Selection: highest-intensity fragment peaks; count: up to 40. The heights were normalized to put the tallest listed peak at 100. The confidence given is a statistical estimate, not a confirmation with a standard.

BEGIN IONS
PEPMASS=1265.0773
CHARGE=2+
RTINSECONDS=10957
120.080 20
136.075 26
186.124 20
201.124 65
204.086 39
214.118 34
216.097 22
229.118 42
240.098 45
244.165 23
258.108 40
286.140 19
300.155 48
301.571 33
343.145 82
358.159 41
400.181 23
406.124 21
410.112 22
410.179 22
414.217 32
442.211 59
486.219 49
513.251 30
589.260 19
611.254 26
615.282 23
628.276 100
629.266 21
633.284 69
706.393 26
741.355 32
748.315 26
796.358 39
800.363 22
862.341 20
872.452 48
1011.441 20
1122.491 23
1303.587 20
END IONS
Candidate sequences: {"DIEQFYNTQIEEM(ox)PMNVADLI": "fairly high"}
Explained intensity: 59%
Bond coverage: 7 of 20
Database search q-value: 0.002
Protein: RNA helicase (DPMN_140832, A0A9D4G8B3)
Residues whose order the peaks leave open: D1-I2, N7-T8, Q9-M13, P14-I21
Peak labels: {"immonium F": 120.080, "immonium Y": 136.075, "a2": 201.124, "b2": 229.118, "int. VAD": 286.140, "int. ADL": 300.155, "int. PMN": 343.145, "b3": 358.159, "int. NVAD": 400.181, "int. EEM(ox)": 406.124, "int. PMNV": 442.211, "b4": 486.219, "int. PMNVA": 513.251, "b5-H2O": 615.282, "int. PMNVAD": 628.276, "b5": 633.284, "b6": 796.358, "y8": 872.452, "b8": 1011.441}

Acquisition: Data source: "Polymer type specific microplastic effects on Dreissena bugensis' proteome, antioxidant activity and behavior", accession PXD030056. The sample under study is from Dreissena rostriformis bugensis. Conditions of this sample: material: digestive gland. Protease for the digest: trypsin. The mass spectrometer used for acquisition was Q Exactive HF-X.